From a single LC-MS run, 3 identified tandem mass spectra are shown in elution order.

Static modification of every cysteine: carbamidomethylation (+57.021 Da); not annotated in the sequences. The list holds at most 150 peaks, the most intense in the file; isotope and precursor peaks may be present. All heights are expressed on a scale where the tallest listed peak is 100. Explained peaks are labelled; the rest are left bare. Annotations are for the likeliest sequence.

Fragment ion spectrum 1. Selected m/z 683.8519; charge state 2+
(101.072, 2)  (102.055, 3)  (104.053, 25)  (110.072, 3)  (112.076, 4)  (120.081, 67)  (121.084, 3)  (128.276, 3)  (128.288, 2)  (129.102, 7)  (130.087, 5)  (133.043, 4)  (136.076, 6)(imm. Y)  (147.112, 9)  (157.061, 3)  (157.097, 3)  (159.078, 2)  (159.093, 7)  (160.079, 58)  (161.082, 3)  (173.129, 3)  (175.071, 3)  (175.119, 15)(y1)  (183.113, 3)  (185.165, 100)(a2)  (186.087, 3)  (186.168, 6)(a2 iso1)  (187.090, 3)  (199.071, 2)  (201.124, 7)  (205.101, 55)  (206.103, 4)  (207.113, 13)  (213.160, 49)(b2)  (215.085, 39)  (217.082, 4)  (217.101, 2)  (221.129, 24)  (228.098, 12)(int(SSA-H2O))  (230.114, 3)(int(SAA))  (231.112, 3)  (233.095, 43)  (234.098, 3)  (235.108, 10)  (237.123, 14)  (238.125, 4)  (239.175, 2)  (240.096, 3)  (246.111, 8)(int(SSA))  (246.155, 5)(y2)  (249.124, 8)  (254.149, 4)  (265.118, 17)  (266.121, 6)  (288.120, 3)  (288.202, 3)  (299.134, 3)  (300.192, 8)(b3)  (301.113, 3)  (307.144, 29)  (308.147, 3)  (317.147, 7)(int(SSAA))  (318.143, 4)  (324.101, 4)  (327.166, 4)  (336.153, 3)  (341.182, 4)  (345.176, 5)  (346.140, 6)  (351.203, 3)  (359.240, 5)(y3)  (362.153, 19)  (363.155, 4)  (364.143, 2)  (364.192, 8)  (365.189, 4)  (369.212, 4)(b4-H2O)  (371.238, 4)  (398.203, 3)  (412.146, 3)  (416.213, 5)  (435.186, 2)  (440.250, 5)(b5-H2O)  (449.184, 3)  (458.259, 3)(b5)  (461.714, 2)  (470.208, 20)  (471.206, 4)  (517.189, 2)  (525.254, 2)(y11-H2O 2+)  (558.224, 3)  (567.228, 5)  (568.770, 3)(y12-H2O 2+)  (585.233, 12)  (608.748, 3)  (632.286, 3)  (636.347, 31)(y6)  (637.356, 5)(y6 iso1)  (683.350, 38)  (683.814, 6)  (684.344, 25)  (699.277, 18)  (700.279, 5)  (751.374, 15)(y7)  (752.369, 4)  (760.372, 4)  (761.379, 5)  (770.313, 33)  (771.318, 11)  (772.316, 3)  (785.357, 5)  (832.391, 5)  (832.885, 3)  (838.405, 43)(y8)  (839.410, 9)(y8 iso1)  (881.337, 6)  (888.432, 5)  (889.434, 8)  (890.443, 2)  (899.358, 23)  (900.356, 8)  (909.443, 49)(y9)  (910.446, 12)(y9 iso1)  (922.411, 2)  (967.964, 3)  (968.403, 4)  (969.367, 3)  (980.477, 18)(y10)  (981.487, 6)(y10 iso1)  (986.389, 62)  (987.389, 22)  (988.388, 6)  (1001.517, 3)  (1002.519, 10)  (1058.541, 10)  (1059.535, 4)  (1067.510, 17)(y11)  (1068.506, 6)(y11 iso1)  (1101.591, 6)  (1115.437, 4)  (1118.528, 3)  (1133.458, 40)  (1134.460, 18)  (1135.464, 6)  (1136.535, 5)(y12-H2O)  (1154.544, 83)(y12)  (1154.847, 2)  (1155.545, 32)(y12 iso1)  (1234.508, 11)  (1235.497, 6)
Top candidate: VISSAASDGGYLAR (firm)

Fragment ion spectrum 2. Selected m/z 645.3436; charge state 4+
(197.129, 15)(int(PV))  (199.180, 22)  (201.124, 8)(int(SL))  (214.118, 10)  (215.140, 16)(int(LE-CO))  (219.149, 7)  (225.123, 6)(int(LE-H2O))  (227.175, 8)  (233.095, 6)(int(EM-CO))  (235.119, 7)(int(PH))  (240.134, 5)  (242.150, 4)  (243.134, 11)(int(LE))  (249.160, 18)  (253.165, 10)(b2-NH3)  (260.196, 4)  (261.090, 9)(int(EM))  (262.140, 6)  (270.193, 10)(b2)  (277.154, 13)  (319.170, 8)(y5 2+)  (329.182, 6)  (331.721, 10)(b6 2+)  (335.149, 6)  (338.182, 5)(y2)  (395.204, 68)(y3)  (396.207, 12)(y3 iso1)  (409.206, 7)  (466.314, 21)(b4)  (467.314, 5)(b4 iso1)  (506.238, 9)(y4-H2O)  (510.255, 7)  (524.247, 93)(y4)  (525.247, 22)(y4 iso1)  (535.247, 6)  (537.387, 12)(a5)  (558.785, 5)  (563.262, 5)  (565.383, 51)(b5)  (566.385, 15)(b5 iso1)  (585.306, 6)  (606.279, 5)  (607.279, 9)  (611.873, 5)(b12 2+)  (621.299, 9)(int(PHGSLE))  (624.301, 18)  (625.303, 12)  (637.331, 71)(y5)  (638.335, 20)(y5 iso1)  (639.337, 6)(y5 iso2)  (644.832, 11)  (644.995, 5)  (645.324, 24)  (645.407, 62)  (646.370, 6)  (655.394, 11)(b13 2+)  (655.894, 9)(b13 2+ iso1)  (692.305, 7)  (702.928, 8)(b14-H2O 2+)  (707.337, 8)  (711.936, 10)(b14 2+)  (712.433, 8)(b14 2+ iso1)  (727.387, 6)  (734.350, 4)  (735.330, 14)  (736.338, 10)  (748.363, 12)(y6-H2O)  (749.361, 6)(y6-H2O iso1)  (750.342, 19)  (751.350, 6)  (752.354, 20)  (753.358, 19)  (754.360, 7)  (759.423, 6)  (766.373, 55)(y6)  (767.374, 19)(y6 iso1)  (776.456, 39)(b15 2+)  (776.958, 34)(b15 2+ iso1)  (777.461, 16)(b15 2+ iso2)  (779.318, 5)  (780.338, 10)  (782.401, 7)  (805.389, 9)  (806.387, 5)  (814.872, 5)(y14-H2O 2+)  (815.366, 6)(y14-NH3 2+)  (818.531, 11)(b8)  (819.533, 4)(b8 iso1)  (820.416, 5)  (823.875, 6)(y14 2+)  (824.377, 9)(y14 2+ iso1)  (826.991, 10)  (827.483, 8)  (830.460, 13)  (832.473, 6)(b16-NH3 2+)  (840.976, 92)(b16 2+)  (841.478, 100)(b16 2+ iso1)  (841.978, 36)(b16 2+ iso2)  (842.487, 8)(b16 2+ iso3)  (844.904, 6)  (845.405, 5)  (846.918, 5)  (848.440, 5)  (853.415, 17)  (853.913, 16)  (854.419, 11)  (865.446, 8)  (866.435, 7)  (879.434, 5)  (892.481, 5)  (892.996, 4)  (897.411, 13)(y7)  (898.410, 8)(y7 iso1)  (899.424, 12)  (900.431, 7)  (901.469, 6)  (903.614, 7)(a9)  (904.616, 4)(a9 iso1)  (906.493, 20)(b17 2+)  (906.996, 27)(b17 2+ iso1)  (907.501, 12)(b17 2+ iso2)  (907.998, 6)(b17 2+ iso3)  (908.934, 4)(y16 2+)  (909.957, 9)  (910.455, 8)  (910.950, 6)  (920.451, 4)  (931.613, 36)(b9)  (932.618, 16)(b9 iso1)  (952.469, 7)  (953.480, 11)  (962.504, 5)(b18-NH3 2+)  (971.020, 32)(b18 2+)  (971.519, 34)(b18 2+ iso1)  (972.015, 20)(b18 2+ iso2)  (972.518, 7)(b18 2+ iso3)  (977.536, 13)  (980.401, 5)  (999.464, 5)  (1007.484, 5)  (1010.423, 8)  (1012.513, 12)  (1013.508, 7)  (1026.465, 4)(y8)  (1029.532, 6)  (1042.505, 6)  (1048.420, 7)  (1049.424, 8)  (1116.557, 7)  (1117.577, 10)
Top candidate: IRPVVPVGIPHGSLEEMEIEGYR via the M+1 peak (firm)

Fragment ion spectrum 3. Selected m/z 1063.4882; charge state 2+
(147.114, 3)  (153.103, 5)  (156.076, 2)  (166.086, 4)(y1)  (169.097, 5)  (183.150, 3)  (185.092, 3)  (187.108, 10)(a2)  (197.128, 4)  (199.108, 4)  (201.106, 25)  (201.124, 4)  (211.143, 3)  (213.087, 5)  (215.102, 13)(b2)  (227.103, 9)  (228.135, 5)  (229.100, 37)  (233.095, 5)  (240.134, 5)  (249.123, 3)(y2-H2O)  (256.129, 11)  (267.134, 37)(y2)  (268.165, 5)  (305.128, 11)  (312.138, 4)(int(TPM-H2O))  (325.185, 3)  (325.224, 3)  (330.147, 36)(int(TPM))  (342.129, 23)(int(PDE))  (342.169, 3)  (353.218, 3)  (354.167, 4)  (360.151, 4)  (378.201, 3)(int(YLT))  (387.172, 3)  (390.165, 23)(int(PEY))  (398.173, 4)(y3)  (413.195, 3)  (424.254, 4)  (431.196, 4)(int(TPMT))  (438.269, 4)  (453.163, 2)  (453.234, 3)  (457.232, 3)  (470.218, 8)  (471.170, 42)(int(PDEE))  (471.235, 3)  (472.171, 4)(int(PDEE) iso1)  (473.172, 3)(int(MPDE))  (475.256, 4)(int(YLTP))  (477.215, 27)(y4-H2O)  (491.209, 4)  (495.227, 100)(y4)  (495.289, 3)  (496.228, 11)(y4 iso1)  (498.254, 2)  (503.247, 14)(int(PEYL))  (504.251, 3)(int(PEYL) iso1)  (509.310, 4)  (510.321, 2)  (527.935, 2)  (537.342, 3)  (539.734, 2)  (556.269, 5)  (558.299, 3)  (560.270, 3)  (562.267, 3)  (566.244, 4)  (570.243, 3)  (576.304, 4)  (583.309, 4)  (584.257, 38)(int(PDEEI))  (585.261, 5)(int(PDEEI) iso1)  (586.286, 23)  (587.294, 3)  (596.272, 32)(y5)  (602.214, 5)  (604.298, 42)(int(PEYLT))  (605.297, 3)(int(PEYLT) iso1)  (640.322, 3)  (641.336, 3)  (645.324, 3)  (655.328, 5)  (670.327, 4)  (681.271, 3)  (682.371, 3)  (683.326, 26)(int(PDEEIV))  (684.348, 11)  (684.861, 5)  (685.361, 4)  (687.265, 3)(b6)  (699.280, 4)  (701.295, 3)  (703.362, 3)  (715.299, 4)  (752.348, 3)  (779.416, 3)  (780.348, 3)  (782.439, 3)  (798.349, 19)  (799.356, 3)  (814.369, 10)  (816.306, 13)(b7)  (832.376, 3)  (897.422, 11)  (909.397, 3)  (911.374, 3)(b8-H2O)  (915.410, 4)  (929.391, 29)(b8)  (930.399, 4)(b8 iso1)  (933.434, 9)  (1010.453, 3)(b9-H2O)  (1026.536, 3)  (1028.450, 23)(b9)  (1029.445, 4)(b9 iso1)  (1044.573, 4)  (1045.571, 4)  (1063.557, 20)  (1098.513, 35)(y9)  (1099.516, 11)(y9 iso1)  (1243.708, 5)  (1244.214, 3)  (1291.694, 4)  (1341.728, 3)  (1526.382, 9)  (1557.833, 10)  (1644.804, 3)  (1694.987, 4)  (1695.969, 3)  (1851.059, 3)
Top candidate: DVMPDEEIVPEYLTPMTF (firm)

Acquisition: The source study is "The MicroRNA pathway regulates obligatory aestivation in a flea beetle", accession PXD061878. The material is from Psylliodes chrysocephalus. The sample: material: whole body, adult females (pool of 4). Peptides were generated by digestion with trypsin. Run on Q Exactive, fragmented with HCD.